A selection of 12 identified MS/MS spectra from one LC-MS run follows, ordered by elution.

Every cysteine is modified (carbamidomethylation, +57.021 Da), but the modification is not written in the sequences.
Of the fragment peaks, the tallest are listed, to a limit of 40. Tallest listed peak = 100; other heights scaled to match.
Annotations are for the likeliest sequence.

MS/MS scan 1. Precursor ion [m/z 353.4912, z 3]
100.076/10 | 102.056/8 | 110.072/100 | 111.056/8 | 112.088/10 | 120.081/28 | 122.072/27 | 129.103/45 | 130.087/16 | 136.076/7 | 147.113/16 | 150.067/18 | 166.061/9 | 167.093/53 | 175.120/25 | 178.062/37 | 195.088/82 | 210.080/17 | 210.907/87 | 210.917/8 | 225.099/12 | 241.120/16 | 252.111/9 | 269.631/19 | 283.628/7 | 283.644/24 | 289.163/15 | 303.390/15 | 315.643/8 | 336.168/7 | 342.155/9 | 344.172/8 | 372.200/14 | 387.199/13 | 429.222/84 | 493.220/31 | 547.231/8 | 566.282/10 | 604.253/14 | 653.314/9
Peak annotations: H immonium 110.072, R-NH3 immonium 112.088, F immonium 120.081, a2 167.093, y1 175.120, b2 195.088, b5 2+ 283.628, y5-CH4SO 2+ 283.644, y2 289.163, y5 2+ 315.643, b3 342.155, y3-CH4SO 372.200, y4-CH4SO 429.222, y4 493.220, y5-CH4SO 566.282, y6-CH4SO 653.314
Candidate peptides: {"GHFSHGM[Oxidation]NR": "99%"}
Modifications: oxidation on M7
Precursor mass error: +0.5 ppm
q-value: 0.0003

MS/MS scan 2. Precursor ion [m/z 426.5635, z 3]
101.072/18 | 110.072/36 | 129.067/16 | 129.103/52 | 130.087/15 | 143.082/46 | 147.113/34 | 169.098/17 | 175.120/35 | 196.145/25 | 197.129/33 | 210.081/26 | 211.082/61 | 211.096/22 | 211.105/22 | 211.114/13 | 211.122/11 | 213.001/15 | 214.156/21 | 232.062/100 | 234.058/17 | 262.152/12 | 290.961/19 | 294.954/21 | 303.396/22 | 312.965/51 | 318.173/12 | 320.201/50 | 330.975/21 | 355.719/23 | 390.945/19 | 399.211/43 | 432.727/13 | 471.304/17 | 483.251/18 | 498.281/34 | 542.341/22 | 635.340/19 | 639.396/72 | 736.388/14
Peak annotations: a1 101.072, H immonium 110.072, y1 175.120, a2 214.156, y2 262.152, y5 2+ 318.173, y3 399.211, y8 2+ 432.727, y9 2+ 483.251, y4 498.281, y5 635.340, y6 736.388
Candidate peptides: {"QLATGATHVHSR": "99%"}
Modifications: none
Precursor mass error: +3.9 ppm
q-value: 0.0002
Protein: Ferritin light chain (Fer2LCH, Q9VA83)
Organism: Drosophila melanogaster

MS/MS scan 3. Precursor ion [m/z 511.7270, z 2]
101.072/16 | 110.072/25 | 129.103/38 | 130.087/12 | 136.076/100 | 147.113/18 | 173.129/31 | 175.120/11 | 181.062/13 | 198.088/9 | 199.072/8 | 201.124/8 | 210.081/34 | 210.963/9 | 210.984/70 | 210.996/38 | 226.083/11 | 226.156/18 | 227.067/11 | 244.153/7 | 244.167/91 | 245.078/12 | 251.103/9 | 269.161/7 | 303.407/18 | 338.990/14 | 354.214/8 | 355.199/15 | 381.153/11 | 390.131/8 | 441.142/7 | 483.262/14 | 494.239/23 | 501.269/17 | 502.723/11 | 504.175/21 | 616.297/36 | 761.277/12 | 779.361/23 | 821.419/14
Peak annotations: a1 101.072, y1-H2O 129.103, y1-NH3 130.087, Y immonium 136.076, y1 147.113, b2-H2O 226.083, y2-H2O 226.156, b2-NH3 227.067, y2 244.167, internal DE 245.078, y3-H2O 354.214, y3-NH3 355.199, b3-NH3 390.131, y4-H2O 483.262, y4 501.269, parent-H2O 2+ 502.723, b4-H2O 504.175, y5 616.297, b6-H2O 761.277, y6 779.361
Candidate peptides: {"QDYDEQPK": "99%"}
Modifications: none
Precursor mass error: +4.1 ppm
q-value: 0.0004
Protein: Large ribosomal subunit protein uL30m (mRpL30, Q8SYI9)
Organism: Drosophila melanogaster

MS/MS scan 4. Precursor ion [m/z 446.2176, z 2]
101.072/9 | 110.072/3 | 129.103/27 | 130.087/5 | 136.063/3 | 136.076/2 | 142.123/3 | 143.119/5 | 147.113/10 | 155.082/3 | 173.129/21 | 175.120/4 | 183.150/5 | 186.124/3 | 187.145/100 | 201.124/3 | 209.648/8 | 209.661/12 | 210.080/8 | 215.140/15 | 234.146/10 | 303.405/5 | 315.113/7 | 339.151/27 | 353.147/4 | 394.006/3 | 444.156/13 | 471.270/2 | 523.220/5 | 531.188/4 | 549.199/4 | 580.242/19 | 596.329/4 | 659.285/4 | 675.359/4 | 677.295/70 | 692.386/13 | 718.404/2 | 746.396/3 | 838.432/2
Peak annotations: y1-H2O 129.103, y1-NH3 130.087, y1 147.113, internal PG 155.082, a2 187.145, b2 215.140, y2 234.146, internal PGC 315.113, y6 2+ 339.151, internal PGCE 444.156, y4 523.220, internal PGCES 531.188, y5 580.242, y6-H2O 659.285, y6 677.295
Candidate peptides: {"TLPGCESK": "99%"}
Modifications: only the fixed ones
Precursor mass error: +4.3 ppm
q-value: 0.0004
Protein: Very long-chain-fatty-acid--CoA ligase bubblegum (bgm, Q9V3S9)
Organism: Drosophila melanogaster

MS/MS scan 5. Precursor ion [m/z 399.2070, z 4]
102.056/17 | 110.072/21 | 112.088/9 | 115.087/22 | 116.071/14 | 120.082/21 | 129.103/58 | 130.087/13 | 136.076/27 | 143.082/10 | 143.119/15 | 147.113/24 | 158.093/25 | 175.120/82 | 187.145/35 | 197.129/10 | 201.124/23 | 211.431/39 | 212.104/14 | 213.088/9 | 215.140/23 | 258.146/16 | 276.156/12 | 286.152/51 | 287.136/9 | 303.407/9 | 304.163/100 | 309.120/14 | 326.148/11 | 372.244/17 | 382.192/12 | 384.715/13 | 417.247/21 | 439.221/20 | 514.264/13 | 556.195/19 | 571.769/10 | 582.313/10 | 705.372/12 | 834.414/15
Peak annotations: a1 102.056, H immonium 110.072, R-NH3 immonium 112.088, y1-NH3 158.093, y1 175.120, internal TI-CO 187.145, internal TI-H2O 197.129, internal PN 212.104, b2-H2O 213.088, internal TI 215.140, y2-H2O 286.152, y2-NH3 287.136, y2 304.163, internal PNN 326.148, y3 417.247, y4-NH3 514.264, b6-H2O 705.372, b7-H2O 834.414
Candidate peptides: {"ETIKNHEPNNLER": "90%"}
Modifications: none
Precursor mass error: +5.1 ppm
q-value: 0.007
Protein: UPF0389 protein CG9231 (CG9231, Q9VW12)
Organism: Drosophila melanogaster

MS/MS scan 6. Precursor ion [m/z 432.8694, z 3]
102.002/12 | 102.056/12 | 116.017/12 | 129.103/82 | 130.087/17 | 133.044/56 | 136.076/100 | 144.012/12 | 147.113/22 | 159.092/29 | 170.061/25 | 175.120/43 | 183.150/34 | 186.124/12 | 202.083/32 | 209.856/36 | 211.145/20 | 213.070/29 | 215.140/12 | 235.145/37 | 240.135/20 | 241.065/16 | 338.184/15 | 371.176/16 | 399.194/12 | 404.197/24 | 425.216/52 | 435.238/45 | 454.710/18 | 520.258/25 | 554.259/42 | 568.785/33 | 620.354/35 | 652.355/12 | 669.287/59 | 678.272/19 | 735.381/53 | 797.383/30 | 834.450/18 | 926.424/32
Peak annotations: E immonium 102.056, a1 133.044, Y immonium 136.076, y1 175.120, internal PL-CO 183.150, internal PL 211.145, y2 338.184, b3 371.176, y6 2+ 399.194, y3 425.216, y7-H2O 2+ 454.710, y8 2+ 520.258, y4 554.259, y9 2+ 568.785, y5 669.287, y6 797.383, y7 926.424
Candidate peptides: {"CPLEKDESYR": "99%"}
Modifications: only the fixed ones
Precursor mass error: +3.7 ppm
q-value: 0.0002
Protein: NPC intracellular cholesterol transporter 2 homolog a (Npc2a, Q9VQ62)
Organism: Drosophila melanogaster

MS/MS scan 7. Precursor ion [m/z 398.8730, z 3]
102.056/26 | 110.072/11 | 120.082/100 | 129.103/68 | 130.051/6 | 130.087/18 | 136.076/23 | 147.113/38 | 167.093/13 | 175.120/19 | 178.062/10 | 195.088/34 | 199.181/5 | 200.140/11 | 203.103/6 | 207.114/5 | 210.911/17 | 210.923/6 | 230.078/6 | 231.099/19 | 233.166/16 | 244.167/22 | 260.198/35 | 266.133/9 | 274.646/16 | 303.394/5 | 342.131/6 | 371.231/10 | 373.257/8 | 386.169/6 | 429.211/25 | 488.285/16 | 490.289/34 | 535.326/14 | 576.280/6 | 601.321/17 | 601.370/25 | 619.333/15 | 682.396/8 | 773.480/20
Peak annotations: E immonium 102.056, F immonium 120.082, y1-H2O 129.103, y1-NH3 130.087, y1 147.113, b2 200.140, internal ET-CO 203.103, internal ND 230.078, internal ET 231.099, y2 260.198, y3-H2O 371.231, b4 429.211, y4 490.289, b5 576.280, y5-H2O 601.321, y5 619.333
Candidate peptides: {"AKNDFETEIK": "99%"}
Modifications: none
Precursor mass error: +3.6 ppm
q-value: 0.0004
Protein: Sphingosine-1-phosphate lyase (Sply, Q9V7Y2)
Organism: Drosophila melanogaster

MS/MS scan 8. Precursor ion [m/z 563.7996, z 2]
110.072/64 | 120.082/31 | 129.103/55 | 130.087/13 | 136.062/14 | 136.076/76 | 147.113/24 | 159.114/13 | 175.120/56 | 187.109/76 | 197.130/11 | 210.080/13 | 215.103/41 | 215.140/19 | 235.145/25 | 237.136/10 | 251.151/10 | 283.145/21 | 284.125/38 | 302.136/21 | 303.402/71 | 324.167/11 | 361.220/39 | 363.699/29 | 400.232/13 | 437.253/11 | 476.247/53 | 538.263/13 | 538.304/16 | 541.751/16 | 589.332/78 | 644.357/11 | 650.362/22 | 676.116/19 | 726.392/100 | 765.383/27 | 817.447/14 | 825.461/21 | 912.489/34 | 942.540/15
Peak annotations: H immonium 110.072, y1 175.120, a2 187.109, b2 215.103, internal VH 237.136, internal HI 251.151, b3-H2O 284.125, b3 302.136, internal SVH 324.167, y3 361.220, y6 2+ 363.699, internal SVHI 437.253, y4 476.247, b5 538.263, y5 589.332, y6 726.392, y7 825.461, y8 912.489
Candidate peptides: {"DVSVHIDVSR": "99%"}
Modifications: none
Precursor mass error: +6.0 ppm
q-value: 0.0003
Protein: SAM50-like protein CG7639 (CG7639, Q9V784)
Organism: Drosophila melanogaster

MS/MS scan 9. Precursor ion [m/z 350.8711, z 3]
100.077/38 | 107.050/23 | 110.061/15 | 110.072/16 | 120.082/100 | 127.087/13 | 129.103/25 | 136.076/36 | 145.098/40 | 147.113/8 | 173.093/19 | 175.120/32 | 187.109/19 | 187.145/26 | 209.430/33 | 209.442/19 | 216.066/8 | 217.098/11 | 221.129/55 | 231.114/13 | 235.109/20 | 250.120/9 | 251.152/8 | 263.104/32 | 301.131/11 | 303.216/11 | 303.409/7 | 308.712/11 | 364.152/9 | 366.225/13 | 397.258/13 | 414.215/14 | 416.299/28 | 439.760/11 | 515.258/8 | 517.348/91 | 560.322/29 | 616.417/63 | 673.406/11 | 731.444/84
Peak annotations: F immonium 120.082, a2 145.098, b2 173.093, y1 175.120, internal FD-CO 235.109, internal FD 263.104, y2 303.216, y5 2+ 308.712, internal TFD 364.152, y6 2+ 366.225, y3 416.299, y7 2+ 439.760, y4 517.348, y5 616.417, y6 731.444
Candidate peptides: {"ATFDVTLKR": "99%"}
Modifications: none
Precursor mass error: +4.3 ppm
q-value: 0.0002
Protein: Aminopeptidase (Dmel\CG31198, Q8IN25)
Organism: Drosophila melanogaster

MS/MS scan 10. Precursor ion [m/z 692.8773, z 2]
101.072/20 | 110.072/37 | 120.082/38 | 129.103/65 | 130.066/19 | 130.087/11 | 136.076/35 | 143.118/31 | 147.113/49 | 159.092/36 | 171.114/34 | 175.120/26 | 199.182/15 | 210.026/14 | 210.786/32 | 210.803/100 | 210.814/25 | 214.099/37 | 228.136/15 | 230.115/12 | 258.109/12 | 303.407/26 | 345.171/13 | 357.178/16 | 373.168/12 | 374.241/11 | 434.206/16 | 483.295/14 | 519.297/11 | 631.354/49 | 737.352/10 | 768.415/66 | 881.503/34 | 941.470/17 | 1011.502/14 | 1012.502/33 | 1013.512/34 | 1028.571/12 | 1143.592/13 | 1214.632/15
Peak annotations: Q immonium 101.072, H immonium 110.072, F immonium 120.082, a2 143.118, b2 171.114, y1 175.120, internal AAD 258.109, b4 357.178, y5 631.354, y6 768.415, y7 881.503, y8 1028.571, y9 1143.592, y10 1214.632
Candidate peptides: {"VAADFLHTQLNR": "90%"}
Modifications: none
Precursor mass error: +10.2 ppm
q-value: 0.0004
Protein: Aspartate aminotransferase, cytoplasmic (Got1, Q8IHB4)
Organism: Drosophila melanogaster

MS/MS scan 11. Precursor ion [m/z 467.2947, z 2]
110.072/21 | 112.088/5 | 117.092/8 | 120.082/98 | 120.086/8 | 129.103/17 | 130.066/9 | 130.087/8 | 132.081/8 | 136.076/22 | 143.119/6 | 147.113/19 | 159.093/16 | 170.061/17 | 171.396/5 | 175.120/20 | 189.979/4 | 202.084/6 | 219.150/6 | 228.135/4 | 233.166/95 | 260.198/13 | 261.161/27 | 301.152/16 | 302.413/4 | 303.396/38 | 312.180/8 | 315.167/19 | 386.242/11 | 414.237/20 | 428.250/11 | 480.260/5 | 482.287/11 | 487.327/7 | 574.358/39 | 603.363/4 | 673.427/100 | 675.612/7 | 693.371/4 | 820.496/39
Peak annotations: F immonium 120.082, y1-H2O 129.103, y1-NH3 130.087, y1 147.113, internal SN 202.084, internal NL 228.135, a2 233.166, y2 260.198, b2 261.161, internal VSN 301.152, internal SNL 315.167, internal VSNL 414.237, internal SNLL 428.250, y4 487.327, y5 574.358, y6 673.427, y7 820.496
Candidate peptides: {"LFVSNLLK": "99%"}
Modifications: none
Precursor mass error: +5.7 ppm
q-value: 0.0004
Protein: beta-N-acetylhexosaminidase (Hexo2, Q9W3C4)
Organism: Drosophila melanogaster

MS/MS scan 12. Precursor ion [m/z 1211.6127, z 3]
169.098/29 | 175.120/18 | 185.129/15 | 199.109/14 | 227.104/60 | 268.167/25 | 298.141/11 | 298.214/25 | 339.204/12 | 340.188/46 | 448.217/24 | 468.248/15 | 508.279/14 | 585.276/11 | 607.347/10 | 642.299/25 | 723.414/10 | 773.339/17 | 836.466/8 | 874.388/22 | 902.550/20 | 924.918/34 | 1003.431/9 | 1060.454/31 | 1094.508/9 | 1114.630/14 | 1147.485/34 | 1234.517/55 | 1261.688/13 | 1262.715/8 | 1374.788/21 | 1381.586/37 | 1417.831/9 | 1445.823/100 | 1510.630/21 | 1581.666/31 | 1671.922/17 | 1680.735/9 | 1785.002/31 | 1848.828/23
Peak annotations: internal AP 169.098, y1 175.120, b2 185.129, internal PE-CO 199.109, internal PE 227.104, internal PAV 268.167, internal APE 298.141, b3 298.214, internal PAVA 339.204, internal PEL 340.188, y4 448.217, internal PAVAE 468.248, internal PELPA 508.279, y5 585.276, internal PELPAV 607.347, y6 642.299, b13 2+ 723.414, y7 773.339, b15 2+ 836.466, y8 874.388, b8 902.550, y18 2+ 924.918, y9 1003.431, y10 1060.454, y21 2+ 1094.508, b10 1114.630, y11 1147.485, y12 1234.517, b12 1374.788, y13 1381.586, a13 1417.831, b13 1445.823, y14 1510.630, y15 1581.666, b15 1671.922, y16 1680.735, b16 1785.002, y18 1848.828
Candidate peptides: {"LALLSTFRPDFLAPELPAVAEFSSGETMGHSADR": "99%"}
Modifications: none
Precursor mass error: +5.0 ppm
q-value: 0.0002
Protein: acetyl-CoA C-acyltransferase (Mtpbeta, O77466)
Organism: Drosophila melanogaster

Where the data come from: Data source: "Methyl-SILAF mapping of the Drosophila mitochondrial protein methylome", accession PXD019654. Organism of origin: Drosophila melanogaster. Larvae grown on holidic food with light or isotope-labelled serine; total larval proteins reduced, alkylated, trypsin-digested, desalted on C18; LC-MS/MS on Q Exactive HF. Digested with trypsin. Fragmentation technique: HCD.